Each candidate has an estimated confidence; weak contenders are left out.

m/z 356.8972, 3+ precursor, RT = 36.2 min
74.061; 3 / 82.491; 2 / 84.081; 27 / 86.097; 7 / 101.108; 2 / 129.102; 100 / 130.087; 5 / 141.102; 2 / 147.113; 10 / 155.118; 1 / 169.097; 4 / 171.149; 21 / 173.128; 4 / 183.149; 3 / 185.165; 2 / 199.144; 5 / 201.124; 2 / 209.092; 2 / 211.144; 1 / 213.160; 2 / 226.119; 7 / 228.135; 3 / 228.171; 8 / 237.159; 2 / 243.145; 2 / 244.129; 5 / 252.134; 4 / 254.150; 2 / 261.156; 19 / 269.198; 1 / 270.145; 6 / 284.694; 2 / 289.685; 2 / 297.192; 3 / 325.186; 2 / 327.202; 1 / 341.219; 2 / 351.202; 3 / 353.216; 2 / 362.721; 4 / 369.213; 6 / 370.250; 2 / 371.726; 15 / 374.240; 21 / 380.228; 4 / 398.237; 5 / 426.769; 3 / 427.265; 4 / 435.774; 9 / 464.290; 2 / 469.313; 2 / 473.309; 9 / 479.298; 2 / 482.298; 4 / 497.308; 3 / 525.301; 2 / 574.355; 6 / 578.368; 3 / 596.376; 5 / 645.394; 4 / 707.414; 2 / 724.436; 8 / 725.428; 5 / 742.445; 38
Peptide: VVKPATVLNK
Posterior probability: 0.99
Mods: none; Monoisotopic mass: 1067.6703 Da; Source protein: Ribosomal subunit interface protein (raiA, D8DU26); Neutral mass: 1067.670 Da
Peak identities: 74.06 y1++ | 84.08 immonium K-NH3 | 86.10 immonium L/I | 101.11 immonium K | 129.10 y1-H2O | 130.09 y1-NH3 | 141.10 PA-CO internal | 147.11 y1 | 155.12 b3-H2O++ | 169.10 PA internal | 171.15 a2 | 173.13 TV-CO internal | 185.17 VL-CO internal | 199.14 b2 | 201.12 TV internal | 213.16 VL internal | 228.14 LN internal | 228.17 VK internal | 237.16 y4++ | 243.15 y2-H2O | 244.13 y2-NH3 | 252.13 PAT-H2O internal | 261.16 y2 | 270.15 PAT internal | 289.69 b6-H2O++ | 297.19 KPA internal | 327.20 VLN internal | 362.72 y7-H2O++ | 369.21 PATV internal | 371.73 y7++ | 374.24 y3 | 398.24 KPAT internal | 426.77 y8-H2O++ | 427.27 y8-NH3++ | 435.77 y8++ | 473.31 y4 | 482.30 PATVL internal | 574.36 y5 | 578.37 b6-H2O | 596.38 b6 | 645.39 y6 | 724.44 y7-H2O | 742.45 y7

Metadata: Species: Segatella baroniae B14. Conditions of this sample: strain: B14; material: cells; medium: M2-B. The protease here was trypsin. Acquisition details: instrument Q Exactive HF, fragmentation HCD.